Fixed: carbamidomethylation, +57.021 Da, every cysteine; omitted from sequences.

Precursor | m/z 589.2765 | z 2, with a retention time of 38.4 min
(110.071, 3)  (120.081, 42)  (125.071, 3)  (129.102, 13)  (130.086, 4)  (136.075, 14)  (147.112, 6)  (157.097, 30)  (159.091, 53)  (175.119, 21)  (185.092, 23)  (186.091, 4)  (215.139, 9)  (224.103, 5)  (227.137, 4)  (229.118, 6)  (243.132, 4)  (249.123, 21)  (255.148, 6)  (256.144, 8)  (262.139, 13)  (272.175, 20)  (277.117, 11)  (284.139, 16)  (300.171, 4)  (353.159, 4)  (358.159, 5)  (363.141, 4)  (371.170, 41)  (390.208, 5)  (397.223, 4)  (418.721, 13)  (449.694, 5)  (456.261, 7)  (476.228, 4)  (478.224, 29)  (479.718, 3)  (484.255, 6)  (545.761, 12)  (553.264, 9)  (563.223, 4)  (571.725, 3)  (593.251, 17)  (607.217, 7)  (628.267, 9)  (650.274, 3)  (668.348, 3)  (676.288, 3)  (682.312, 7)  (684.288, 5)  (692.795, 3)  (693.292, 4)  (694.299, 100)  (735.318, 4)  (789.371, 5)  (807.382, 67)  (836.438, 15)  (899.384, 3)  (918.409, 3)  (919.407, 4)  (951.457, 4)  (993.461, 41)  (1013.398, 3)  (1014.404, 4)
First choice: SPWITDSTDR
Conf.: confident, 99%
Modifications: none; Elemental formula: C50H76N14O19; Matched intensity: 65%; Cleavages seen: 7 of 9; Protein match: CD44 antigen (CD44, P16070); Protein positions: 209-218; Species: Homo sapiens
Fragment matches:
(110.071, 3) [?]  (120.081, 42) [?]  (125.071, 3) [?]  (129.102, 13) [?]  (130.086, 4) [?]  (136.075, 14) [?]  (147.112, 6) [?]  (157.097, 30) [a2]  (159.091, 53) [immonium W]  (175.119, 21) [y1]  (185.092, 23) [b2]  (186.091, 4) [?]  (215.139, 9) [internal-IT]  (224.103, 5) [?]  (227.137, 4) [?]  (229.118, 6) [?]  (243.132, 4) [?]  (249.123, 21) [?]  (255.148, 6) [?]  (256.144, 8) [internal-PW-CO]  (262.139, 13) [?]  (272.175, 20) [internal-WI-CO]  (277.117, 11) [?]  (284.139, 16) [internal-PW]  (300.171, 4) [internal-WI]  (353.159, 4) [b3-H2O]  (358.159, 5) [?]  (363.141, 4) [?]  (371.170, 41) [b3]  (390.208, 5) [?]  (397.223, 4) [internal-PWI]  (418.721, 13) [?]  (449.694, 5) [?]  (456.261, 7) [a4]  (476.228, 4) [?]  (478.224, 29) [y4]  (479.718, 3) [?]  (484.255, 6) [b4]  (545.761, 12) [y9++]  (553.264, 9) [?]  (563.223, 4) [?]  (571.725, 3) [?]  (593.251, 17) [y5]  (607.217, 7) [?]  (628.267, 9) [?]  (650.274, 3) [?]  (668.348, 3) [?]  (676.288, 3) [y6-H2O]  (682.312, 7) [b6-H2O]  (684.288, 5) [?]  (692.795, 3) [?]  (693.292, 4) [?]  (694.299, 100) [y6]  (735.318, 4) [?]  (789.371, 5) [y7-H2O]  (807.382, 67) [y7]  (836.438, 15) [?]  (899.384, 3) [?]  (918.409, 3) [?]  (919.407, 4) [?]  (951.457, 4) [?]  (993.461, 41) [y8]  (1013.398, 3) [?]  (1014.404, 4) [?]

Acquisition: This one is from Homo sapiens. Fragmentation | HCD.